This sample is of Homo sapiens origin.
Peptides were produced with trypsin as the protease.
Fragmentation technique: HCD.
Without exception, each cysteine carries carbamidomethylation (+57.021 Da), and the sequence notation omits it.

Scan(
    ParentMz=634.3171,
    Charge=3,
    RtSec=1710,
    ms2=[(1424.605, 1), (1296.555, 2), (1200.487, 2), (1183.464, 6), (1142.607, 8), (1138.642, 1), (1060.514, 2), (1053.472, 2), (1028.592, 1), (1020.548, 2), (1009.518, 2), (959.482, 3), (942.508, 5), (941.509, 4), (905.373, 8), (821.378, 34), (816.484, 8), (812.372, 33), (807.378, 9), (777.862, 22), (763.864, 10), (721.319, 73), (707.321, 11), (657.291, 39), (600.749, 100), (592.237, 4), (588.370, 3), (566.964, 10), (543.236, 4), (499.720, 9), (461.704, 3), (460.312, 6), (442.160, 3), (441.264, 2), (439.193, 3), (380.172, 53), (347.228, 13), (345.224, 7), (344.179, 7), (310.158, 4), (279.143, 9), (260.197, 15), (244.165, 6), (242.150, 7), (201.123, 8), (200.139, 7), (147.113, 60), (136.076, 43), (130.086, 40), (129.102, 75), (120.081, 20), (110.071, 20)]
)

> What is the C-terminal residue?
K = lysine.

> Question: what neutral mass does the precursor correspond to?
1899.929 Da, obtained as 3 × (m/z − 1.00728).

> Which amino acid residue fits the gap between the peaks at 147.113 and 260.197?
Observed difference: 113.084. Matching residue: leucine or isoleucine (L/I). Residue mass: 113.084.

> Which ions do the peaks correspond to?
[(129.10, "y1-H2O"), (130.09, "y1-NH3"), (136.08, "immonium Y"), (147.11, "y1"), (201.12, "LS internal"), (242.15, "IQ internal"), (260.20, "y2"), (347.23, "y3"), (380.17, "b6++"), (442.16, "DYY internal"), (460.31, "y4"), (461.70, "b7++"), (543.24, "b8++"), (566.96, "y13+++"), (588.37, "y5"), (592.24, "b9-NH3++"), (600.75, "b9++"), (657.29, "b10++"), (721.32, "b11++"), (777.86, "b12++"), (812.37, "b13-H2O++"), (816.48, "y7"), (821.38, "b13++"), (905.37, "b7-NH3"), (1142.61, "y9"), (1183.46, "b9-NH3"), (1200.49, "b9"), (1296.56, "b10-NH3"), (1424.61, "b11-NH3")]

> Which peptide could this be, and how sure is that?
SDRREDYYDIQLSIK
Confidence: confident
Other possibilities: none